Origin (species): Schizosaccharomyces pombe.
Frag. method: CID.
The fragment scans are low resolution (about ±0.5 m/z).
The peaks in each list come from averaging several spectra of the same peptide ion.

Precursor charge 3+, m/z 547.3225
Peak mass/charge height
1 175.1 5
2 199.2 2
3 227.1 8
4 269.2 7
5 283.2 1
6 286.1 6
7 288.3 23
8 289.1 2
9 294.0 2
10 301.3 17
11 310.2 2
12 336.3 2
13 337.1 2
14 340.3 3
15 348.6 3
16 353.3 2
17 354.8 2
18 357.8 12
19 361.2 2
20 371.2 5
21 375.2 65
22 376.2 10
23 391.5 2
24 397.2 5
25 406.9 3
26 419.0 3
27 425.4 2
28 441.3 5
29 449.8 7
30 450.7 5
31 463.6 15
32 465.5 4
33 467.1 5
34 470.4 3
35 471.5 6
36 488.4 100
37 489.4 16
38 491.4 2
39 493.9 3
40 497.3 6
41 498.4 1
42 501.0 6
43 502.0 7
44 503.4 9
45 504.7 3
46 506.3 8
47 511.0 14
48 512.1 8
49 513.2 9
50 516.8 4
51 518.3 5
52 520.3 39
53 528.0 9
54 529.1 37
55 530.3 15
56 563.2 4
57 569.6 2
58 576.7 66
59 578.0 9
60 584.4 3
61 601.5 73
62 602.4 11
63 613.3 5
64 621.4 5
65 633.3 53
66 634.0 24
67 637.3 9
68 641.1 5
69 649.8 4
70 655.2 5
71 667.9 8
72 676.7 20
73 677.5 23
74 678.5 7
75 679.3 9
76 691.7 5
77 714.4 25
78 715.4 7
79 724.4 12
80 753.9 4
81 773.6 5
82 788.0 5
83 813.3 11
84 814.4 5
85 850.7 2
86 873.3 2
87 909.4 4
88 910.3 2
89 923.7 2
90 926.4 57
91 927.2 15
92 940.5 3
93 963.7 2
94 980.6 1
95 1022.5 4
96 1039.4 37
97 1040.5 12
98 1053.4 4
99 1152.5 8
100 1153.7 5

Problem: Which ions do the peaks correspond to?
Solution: y1 +R 175.1 | y2 +L 288.3 | y3 +S 375.2 | y4 +L 488.4 | y5 +L 601.5 | y5²⁺ 301.3 | y6 +I 714.4 | y6²⁺ 357.8 | y11²⁺ 621.4 | b2 +VW 286.1 | b4 +IN 513.2 | b7 +QGD 813.3 | b8 +I 926.4 | b8²⁺ 463.6 | b9 +I 1039.4 | b9²⁺ 520.3 | b10 +L 1152.5 | b10²⁺ 576.7 | b11²⁺ +L 633.3 | b12²⁺ +S 676.7 | b13-H2O²⁺ 724.4 | a3 371.2 | y3 M+1 376.2 | y4 M+1 489.4 | y5 M+1 602.4 | y6 M+1 715.4 | b7 M+1 814.4 | b9 M+1 1040.5 | b10 M+1 1153.7

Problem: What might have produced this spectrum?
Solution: VWINQGDIILLSLR
Conf.: 0.99